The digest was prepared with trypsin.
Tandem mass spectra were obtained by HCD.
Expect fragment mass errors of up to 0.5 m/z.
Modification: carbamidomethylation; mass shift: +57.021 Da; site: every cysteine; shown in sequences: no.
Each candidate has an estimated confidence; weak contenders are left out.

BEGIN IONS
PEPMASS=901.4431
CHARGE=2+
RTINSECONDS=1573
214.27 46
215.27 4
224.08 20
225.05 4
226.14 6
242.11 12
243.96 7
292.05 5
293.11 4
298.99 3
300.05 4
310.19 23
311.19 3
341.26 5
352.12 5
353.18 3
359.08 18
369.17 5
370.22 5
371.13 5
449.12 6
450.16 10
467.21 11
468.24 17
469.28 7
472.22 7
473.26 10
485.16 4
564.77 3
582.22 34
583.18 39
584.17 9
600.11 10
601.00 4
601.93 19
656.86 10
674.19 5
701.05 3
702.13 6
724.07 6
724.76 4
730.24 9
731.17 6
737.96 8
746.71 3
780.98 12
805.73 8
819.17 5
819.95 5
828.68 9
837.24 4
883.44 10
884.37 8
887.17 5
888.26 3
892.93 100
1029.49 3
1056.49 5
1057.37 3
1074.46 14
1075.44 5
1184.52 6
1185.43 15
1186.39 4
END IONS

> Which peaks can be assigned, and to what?
a2 at 214.27 | b5-NH3 at 583.18 | b5-H2O at 582.22 | y2 at 310.19 | b2-H2O at 224.08 | y9^2+ at 601.93 | b4-NH3 at 468.24 | y9-NH3 at 1185.43 | b2 at 242.11 | y12^2+ at 780.98 | b4-H2O at 467.21 | y3 at 473.26 | b5 at 600.11 | b5-NH3 isotope at 584.17 | b13^2+ or y13-H2O^2+ at 828.68 | b4-NH3 isotope at 469.28 | y9-H2O at 1184.52 | b3-H2O at 352.12 | y2-H2O at 292.05 | b3 at 370.22 | y9-NH3 isotope at 1186.39 | b5 isotope at 601.00 | b4 at 485.16

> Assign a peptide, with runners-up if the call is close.
#1 QIKDDPAFREEYYK (secure, 99%)